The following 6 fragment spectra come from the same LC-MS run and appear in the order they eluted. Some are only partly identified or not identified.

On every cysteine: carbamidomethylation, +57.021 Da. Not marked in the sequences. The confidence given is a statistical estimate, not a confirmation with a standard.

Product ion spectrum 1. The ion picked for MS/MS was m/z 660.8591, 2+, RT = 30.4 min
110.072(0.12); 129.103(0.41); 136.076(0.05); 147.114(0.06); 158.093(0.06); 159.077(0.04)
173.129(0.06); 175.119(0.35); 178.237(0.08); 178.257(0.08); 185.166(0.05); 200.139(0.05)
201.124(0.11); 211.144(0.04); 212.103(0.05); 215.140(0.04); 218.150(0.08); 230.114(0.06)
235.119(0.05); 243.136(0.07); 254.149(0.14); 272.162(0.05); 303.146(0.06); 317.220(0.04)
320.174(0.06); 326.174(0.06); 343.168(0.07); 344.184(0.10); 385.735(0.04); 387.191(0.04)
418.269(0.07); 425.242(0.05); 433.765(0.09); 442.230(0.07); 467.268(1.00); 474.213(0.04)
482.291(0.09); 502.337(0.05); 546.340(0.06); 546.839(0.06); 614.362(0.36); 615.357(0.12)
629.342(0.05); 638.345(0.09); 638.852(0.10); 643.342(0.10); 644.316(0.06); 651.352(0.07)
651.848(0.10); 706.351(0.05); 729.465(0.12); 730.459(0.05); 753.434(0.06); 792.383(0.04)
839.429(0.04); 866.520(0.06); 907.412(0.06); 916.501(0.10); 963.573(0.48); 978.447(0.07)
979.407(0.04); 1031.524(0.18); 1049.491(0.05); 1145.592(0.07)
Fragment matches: 175.119 -> y1+ | 614.362 -> y6+ | 385.735 -> y7++ | 467.268 -> y8++ | 159.077 -> b2+ | 272.162 -> b3+ | 387.191 -> b4+ | 706.351 -> b6+ | 1145.592 -> b11+ | 158.093 -> y1-NH3+ | 753.434 -> y7-NH3+ | 1031.524 -> y9-NH3+ | 254.149 -> b3-H2O+ | 651.352 -> precursor-H2O++ | 651.848 -> precursor-NH3++ | 211.144 -> internal PI | 212.103 -> internal AGT-H2O | 215.140 -> internal TI | 230.114 -> internal AGT | 320.174 -> internal YR | 136.076 -> imm. Y
ID: GTIDYRPIAGTR selected as M+1
Confidence: 99%
Residues whose order the peaks leave open: G1-T2, P7-T11

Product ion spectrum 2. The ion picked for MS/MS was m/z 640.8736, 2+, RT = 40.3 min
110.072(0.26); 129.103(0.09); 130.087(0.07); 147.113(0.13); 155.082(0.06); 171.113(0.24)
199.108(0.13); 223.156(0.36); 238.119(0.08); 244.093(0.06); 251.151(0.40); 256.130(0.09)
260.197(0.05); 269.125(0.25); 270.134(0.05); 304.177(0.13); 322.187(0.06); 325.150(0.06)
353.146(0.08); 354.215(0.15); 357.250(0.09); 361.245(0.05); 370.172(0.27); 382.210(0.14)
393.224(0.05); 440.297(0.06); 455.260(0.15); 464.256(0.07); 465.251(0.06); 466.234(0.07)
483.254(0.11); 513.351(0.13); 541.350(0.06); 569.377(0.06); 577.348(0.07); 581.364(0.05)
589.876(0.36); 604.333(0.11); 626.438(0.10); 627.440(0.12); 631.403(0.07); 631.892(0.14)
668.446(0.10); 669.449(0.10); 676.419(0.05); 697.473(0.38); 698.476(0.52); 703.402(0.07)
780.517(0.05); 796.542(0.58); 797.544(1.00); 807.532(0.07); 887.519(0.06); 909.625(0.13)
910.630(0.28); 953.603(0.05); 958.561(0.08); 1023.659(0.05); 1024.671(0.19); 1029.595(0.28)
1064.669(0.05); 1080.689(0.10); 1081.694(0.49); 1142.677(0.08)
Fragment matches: 147.113 -> y1+ | 260.197 -> y2+ | 361.245 -> y3+ | 604.333 -> y6+ | 703.402 -> y7+ | 887.519 -> y9+ | 958.561 -> y10+ | 1029.595 -> y11+ | 1142.677 -> y12+ | 251.151 -> b2+ | 322.187 -> b3+ | 393.224 -> b4+ | 464.256 -> b5+ | 577.348 -> b6+ | 676.419 -> b7+ | 129.103 -> y1-H2O+ | 130.087 -> y1-NH3+ | 304.177 -> b3-H2O+ | 223.156 -> a2+ | 244.093 -> internal GAD | 110.072 -> imm. H
ID: HLAAALVGADTIK selected as M+1
Confidence: 99%
Protein match: CoA enzyme activase (Moth_1743, Q2RHP5)
Protein positions: 68-80
Residues whose order the peaks leave open: G8-D10

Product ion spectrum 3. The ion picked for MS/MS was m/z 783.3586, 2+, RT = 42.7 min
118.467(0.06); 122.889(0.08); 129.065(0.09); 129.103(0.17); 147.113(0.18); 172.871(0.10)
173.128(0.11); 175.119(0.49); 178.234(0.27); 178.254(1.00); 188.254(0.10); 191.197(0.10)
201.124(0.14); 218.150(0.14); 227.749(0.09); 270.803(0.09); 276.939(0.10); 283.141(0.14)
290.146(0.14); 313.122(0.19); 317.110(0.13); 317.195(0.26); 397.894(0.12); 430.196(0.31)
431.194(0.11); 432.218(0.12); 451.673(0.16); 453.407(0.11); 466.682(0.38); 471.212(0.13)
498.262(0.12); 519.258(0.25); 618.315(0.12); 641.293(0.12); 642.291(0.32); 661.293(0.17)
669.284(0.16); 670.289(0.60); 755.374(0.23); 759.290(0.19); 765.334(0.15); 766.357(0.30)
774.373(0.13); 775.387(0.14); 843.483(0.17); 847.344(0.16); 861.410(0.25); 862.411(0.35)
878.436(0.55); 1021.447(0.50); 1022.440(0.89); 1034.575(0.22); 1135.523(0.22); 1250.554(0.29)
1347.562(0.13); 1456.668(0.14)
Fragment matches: 175.119 -> y1+ | 290.146 -> y2+ | 661.293 -> y6+ | 774.373 -> y7+ | 861.410 -> y8+ | 1021.447 -> y9+ | 201.124 -> b2+ | 430.196 -> b4+ | 173.128 -> a2+ | 862.411 -> y8+ isotope
ID: LSNDICSLNAGEDR selected as M+2
Confidence: 99%
Residues whose order the peaks leave open: L1-S2, N3-D4, N9-E12

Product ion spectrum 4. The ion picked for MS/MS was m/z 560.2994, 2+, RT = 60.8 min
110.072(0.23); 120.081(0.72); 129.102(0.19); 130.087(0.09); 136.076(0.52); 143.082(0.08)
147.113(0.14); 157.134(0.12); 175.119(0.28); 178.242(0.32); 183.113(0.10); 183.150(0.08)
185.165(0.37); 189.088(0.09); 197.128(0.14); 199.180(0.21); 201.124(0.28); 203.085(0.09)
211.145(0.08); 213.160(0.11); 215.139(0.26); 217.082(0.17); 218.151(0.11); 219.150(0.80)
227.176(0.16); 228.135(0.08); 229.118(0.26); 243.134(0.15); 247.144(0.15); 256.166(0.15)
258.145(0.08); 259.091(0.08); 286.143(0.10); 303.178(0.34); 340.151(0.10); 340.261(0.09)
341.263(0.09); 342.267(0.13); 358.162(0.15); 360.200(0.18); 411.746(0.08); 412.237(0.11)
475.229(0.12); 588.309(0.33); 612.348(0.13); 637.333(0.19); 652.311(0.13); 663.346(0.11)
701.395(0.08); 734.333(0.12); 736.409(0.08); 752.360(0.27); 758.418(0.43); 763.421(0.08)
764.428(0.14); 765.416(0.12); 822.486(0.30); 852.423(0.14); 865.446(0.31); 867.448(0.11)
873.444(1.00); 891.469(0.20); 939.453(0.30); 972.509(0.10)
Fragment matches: 175.119 -> y1+ | 360.200 -> y3+ | 475.229 -> y4+ | 588.309 -> y5+ | 701.395 -> y6+ | 758.418 -> y7+ | 873.444 -> y8+ | 972.509 -> y9+ | 247.144 -> b2+ | 286.143 -> y5-NH3++ | 219.150 -> a2+ | 120.081 -> imm. F
ID: FVN(deam)GLLDNAR
Confidence: 90%
Precursor mass error: +10.9 ppm
Residues whose order the peaks leave open: N8-A9

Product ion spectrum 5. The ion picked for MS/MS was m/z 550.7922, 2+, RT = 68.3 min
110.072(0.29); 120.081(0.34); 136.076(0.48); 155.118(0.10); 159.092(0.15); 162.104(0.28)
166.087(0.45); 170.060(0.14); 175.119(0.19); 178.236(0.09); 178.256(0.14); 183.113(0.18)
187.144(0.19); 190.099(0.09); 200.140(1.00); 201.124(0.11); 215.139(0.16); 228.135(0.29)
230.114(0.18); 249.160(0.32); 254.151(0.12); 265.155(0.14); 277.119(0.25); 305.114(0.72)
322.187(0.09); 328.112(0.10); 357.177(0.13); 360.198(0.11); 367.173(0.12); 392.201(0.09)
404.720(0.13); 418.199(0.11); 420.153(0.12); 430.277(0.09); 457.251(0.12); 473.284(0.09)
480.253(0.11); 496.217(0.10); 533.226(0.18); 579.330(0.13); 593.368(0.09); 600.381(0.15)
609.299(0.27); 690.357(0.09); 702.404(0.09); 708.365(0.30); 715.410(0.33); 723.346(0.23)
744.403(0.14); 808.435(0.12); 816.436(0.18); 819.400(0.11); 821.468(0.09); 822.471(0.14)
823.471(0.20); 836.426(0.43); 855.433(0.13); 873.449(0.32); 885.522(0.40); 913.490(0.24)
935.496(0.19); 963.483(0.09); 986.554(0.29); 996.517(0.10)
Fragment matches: 166.087 -> y1+ | 265.155 -> y2+ | 744.403 -> y7+ | 873.449 -> y8+ | 228.135 -> b2+ | 357.177 -> b3+ | 723.346 -> b7+ | 836.426 -> b8+ | 935.496 -> b9+ | 855.433 -> y8-H2O+ | 819.400 -> b8-NH3+ | 200.140 -> a2+ | 808.435 -> a8+ | 367.173 -> internal ATHG | 110.072 -> imm. H | 120.081 -> imm. F
ID: NLEATHGLVF
Confidence: 99%
Precursor mass error: +3.3 ppm
Termini: one end was not made by the enzyme
Residues whose order the peaks leave open: N1-L2, A4-G7

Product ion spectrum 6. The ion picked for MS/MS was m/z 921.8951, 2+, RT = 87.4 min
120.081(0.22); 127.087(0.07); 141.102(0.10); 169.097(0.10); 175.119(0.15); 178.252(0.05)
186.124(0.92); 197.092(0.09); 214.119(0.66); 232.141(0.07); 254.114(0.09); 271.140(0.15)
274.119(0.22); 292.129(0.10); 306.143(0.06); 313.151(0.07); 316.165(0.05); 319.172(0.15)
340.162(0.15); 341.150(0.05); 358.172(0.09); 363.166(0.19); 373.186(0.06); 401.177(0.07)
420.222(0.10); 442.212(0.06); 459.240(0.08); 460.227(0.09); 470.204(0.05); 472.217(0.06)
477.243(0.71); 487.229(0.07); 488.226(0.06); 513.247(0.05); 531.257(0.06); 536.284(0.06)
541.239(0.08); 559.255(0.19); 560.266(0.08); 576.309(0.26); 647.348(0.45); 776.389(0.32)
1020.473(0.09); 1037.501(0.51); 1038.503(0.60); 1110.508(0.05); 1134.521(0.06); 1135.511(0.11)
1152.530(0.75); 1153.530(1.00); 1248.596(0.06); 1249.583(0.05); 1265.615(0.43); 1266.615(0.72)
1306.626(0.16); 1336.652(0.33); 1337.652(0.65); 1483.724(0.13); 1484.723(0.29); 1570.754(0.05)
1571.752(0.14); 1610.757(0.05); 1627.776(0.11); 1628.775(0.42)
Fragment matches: 175.119 -> y1+ | 536.284 -> y4+ | 1110.508 -> y9+ | 1306.626 -> y11+
ID: CSAGCPVAAWMDYTPR selected as M+1
Confidence: 45%

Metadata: The sample derives from Moorella thermoacetica ATCC 39073. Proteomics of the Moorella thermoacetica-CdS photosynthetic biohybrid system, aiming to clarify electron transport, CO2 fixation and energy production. Sample conditions: strain: ATCC 39073. Protein digestion was performed with trypsin. The measurements used Orbitrap Fusion Lumos as the mass spectrometer and HCD for fragmentation.